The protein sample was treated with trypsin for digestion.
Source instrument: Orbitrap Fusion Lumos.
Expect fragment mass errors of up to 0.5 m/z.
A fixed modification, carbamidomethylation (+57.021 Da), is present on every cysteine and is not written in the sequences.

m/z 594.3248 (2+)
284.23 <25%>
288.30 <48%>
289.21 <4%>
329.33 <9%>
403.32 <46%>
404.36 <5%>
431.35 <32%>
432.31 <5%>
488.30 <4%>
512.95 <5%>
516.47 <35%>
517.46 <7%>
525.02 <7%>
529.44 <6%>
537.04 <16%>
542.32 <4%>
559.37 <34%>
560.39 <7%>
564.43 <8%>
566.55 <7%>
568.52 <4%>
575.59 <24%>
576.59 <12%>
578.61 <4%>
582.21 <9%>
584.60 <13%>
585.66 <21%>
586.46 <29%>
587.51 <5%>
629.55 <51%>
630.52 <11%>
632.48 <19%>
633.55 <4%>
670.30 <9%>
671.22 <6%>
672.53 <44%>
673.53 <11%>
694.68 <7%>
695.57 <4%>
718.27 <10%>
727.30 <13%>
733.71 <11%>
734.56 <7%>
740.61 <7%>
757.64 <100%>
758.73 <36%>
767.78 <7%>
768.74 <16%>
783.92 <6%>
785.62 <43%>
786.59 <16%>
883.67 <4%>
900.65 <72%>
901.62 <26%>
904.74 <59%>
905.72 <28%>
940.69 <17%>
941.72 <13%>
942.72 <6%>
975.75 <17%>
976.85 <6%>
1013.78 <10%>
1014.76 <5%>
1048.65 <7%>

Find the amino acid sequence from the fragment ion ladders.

The precursor m/z of 594.3248 at charge 2+ translates to a neutral mass of 1186.635 Da.

The y series is read from the C-terminus and starts from water plus a proton (19.018):
y2 288.30: +269.28 = a mass that would fit L/I + R
y3 403.32: +115.02 = D
y4 516.47: +113.15 = L/I
y5 629.55: +113.08 = L/I
y6 757.64: +128.09 = K/Q
y7 904.74: +147.10 = F
y8 975.75: +71.01 = A
From: last y ion; to: whole peptide (MH+); difference: 211.89 = a mass that would fit D + P, or L/I + V

In the b series, reading runs from the N-terminus and begins at a proton (1.007):
b? 284.23: +283.22 = a mass that would fit P + W
b? 431.35: +147.12 = F
b? 559.37: +128.02 = K/Q
b? 672.53: +113.16 = L/I
b? 785.62: +113.09 = L/I
b? 900.65: +115.03 = D
b? 1013.78: +113.13 = L/I
Difference between MH+ less water and the last b ion: 155.85 = R

From these steps alone: [211.89 Da]AF(K/Q)LLDLR. Read L as L or I.

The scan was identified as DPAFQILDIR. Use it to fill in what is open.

211.89 Da is DP, whose residues add up to 212.080.
The peptide's calculated mass is 1186.635 Da.

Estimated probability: 99%
Fragment ions:
| m/z | ion |
|---|---|
| 284.23 | b3 |
| 288.30 | y2 |
| 403.32 | y3 |
| 404.36 | y3 M+1 |
| 431.35 | b4 |
| 432.31 | b4 M+1 |
| 516.47 | y4 |
| 517.46 | y4 M+1 |
| 537.04 | y9++ |
| 542.32 | b5-NH3 |
| 559.37 | b5 |
| 560.39 | b5 M+1 |
| 585.66 | precursor-H2O++ |
| 629.55 | y5 |
| 630.52 | y5 M+1 |
| 672.53 | b6 |
| 673.53 | b6 M+1 |
| 740.61 | y6-NH3 |
| 757.64 | y6 |
| 758.73 | y6 M+1 |
| 785.62 | b7 |
| 786.59 | b7 M+1 |
| 883.67 | b8-NH3 |
| 900.65 | b8 |
| 901.62 | b8 M+1 |
| 904.74 | y7 |
| 905.72 | y7 M+1 |
| 975.75 | y8 |
| 976.85 | y8 M+1 |
| 1013.78 | b9 |
| 1014.76 | b9 M+1 |